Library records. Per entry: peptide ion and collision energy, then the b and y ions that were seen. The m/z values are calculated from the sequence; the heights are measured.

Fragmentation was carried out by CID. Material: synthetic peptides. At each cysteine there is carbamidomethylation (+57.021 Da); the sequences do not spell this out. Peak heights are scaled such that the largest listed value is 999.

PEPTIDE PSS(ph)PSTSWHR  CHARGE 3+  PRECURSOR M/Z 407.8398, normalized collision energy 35
<pre>
156.593 <92> [y_2^2]
175.119 <224> [y_1]
185.092 <105> [b_2]
249.632 <145> [y_3^2]
293.148 <302> [y_4^2]
312.178 <500> [y_2]
343.672 <381> [y_5^2]
352.090 <460> [b_3]
387.188 <224> [y_6^2]
435.714 <894> [y_7^2]
498.257 <999> [y_3]
519.214 <158> [y_8^2]
524.200 <184> [b_9^2]
536.175 <26> [b_5]
562.730 <145> [y_9^2]
585.289 <355> [y_4]
637.223 <26> [b_6]
686.337 <145> [y_5]
724.255 <26> [b_7]
773.369 <26> [y_6]
</pre>

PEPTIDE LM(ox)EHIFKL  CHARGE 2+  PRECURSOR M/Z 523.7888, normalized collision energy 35
<pre>
260.197 <225> [y_2]
261.127 <295> [b_2]
390.169 <84> [b_3]
394.194 <42> [b_6^2]
407.265 <310> [y_3]
458.241 <999> [b_7^2]
467.247 <676> [y_7^2]
527.228 <28> [b_4]
640.312 <408> [b_5]
657.408 <127> [y_5]
786.451 <338> [y_6]
787.381 <900> [b_6]
915.476 <113> [b_7]
933.486 <56> [y_7]
</pre>

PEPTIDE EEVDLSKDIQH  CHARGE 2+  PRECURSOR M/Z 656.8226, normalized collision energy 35
<pre>
259.092 <128> [b_2]
284.135 <74> [y_2]
320.674 <11> [y_5^2]
358.161 <42> [b_3]
364.190 <21> [y_6^2]
397.219 <266> [y_3]
401.203 <21> [b_7^2]
420.732 <138> [y_7^2]
458.717 <32> [b_8^2]
473.188 <74> [b_4]
478.246 <234> [y_8^2]
512.246 <244> [y_4]
515.259 <42> [b_9^2]
527.780 <999> [y_9^2]
579.288 <149> [b_10^2]
586.272 <159> [b_5]
592.301 <404> [y_10^2]
640.341 <510> [y_5]
673.304 <74> [b_6]
727.373 <755> [y_6]
801.399 <117> [b_7]
840.457 <319> [y_7]
916.426 <287> [b_8]
955.484 <425> [y_8]
1029.510 <181> [b_9]
1054.553 <117> [y_9]
1157.568 <617> [b_10]
</pre>